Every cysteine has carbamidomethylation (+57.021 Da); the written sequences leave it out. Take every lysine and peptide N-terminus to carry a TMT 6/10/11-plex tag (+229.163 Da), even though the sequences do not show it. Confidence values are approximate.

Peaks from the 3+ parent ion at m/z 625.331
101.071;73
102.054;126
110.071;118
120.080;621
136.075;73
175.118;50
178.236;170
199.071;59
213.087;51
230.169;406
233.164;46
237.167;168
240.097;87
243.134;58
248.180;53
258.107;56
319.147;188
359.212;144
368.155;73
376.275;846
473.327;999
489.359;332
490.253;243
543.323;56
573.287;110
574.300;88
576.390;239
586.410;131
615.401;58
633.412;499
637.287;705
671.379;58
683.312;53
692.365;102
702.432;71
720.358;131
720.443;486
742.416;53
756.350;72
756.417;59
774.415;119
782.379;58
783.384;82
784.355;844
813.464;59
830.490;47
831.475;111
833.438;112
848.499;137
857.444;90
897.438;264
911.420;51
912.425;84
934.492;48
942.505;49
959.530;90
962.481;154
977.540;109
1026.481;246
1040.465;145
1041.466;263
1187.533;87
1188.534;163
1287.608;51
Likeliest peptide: EMM[Oxidation]FLEQSGSLK, probability 98%
Monoisotopic mass: 1872.9731 Da
Intensity explained: 65%
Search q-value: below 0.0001
Species: Felis catus
Precursor neutral mass: 1872.971 Da
Residues the ladder does not order: none
Fragment assignments: 376.275 y1 | 489.359 y2 | 576.390 y3 | 633.412 y4 | 720.443 y5 | 848.499 y6 | 977.540 y7 | 359.212 b1 | 490.253 b2 | 637.287 b3 | 784.355 b4 | 897.438 b5 | 1026.481 b6 | 615.401 y4-H2O | 702.432 y5-H2O | 830.490 y6-H2O | 831.475 y6-NH3 | 959.530 y7-H2O | 573.287 b3-CH4SO | 720.358 b4-CH4SO | 833.438 b5-CH4SO | 962.481 b6-CH4SO | 240.097 internal-EQ-H2O | 243.134 internal-LE | 258.107 internal-EQ | 101.071 imm(Q) | 102.054 imm(E) | 120.080 imm(F) | 230.169 intact tag

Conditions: This sample is of Felis catus origin. Protein digestion was performed with trypsin. Spectrometer: Orbitrap Fusion Lumos.